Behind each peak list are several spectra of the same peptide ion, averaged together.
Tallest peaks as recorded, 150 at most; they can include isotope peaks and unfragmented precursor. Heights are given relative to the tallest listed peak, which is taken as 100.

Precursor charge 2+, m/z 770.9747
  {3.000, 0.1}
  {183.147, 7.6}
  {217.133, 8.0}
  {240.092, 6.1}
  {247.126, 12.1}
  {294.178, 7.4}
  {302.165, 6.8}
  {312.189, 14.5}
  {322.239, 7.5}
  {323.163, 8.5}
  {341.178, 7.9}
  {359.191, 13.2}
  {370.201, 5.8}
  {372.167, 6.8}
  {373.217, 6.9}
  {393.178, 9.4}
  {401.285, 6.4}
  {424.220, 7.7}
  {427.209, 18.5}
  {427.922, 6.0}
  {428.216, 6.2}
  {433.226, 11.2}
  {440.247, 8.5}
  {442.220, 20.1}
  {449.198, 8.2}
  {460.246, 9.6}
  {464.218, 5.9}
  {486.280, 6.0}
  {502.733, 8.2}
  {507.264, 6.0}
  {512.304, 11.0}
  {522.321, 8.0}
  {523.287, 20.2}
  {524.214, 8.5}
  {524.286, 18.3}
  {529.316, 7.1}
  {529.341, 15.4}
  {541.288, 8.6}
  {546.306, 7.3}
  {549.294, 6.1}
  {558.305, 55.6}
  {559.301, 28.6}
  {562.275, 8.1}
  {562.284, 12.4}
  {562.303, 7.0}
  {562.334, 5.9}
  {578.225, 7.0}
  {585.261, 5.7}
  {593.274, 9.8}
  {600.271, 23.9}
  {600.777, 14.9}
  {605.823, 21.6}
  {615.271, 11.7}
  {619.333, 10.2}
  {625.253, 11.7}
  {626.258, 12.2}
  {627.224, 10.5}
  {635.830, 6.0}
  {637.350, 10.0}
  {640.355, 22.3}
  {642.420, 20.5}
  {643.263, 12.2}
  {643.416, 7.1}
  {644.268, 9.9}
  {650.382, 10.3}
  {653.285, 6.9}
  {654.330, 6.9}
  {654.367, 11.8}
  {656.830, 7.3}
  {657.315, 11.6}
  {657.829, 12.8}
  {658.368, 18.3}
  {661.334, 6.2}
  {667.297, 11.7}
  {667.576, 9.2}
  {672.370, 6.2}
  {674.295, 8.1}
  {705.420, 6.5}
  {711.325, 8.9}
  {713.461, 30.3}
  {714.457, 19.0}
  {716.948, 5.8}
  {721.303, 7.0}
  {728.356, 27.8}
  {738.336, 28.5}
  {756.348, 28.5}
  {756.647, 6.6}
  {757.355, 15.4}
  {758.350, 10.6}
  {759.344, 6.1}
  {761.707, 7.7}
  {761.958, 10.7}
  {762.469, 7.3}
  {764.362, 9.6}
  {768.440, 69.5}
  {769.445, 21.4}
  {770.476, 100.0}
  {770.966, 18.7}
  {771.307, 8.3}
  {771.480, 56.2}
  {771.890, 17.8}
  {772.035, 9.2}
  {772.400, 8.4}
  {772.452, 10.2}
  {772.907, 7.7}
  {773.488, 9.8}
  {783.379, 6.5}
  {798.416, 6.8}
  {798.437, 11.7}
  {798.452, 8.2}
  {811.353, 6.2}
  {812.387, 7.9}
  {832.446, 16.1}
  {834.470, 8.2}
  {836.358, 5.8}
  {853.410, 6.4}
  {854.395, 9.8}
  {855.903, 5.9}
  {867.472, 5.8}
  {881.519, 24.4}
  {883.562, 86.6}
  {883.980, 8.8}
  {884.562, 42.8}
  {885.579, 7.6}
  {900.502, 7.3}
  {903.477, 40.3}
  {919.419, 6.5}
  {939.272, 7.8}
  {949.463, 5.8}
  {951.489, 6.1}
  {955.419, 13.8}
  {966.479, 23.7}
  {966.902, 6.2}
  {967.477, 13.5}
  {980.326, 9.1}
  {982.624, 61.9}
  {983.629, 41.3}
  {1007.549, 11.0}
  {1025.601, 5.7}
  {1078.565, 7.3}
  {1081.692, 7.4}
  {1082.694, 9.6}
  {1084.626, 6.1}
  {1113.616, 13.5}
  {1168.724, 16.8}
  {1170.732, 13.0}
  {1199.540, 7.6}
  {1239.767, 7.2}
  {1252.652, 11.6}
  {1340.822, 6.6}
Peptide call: SLTASVVLGAIQLLR
Confidence: secure
Lower-ranked matches: none found
Mods: none
Formula: C69H125N19O20
Calculated monoisotopic mass: 1539.9348 Da
Share of listed intensity explained: 29%
Labelled peaks:
* 401.285 = y3
* 529.341 = y4
* 642.420 = y5
* 713.461 = y6
* 883.562 = y8
* 982.624 = y9
* 1081.692 = y10
* 1168.724 = y11
* 1239.767 = y12
* 1340.822 = y13
* 302.165 = b3
* 460.246 = b5
* 559.301 = b6
* 658.368 = b7
* 512.304 = y4-17
* 442.220 = b5-18
* 541.288 = b6-18
* 640.355 = b7-18
* 881.519 = b10-18
* 761.958 = precursor-18^2
* 762.469 = precursor-17^2
* 770.966 = precursor^2
* 359.191 = int TASV
* 370.201 = int GAIQ
* 643.416 = y5+i
* 714.457 = y6+i
* 884.562 = y8+i
* 885.579 = y8+2i
* 983.629 = y9+i
* 1082.694 = y10+i

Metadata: The sample is from Zea mays. Dissociation method: CID.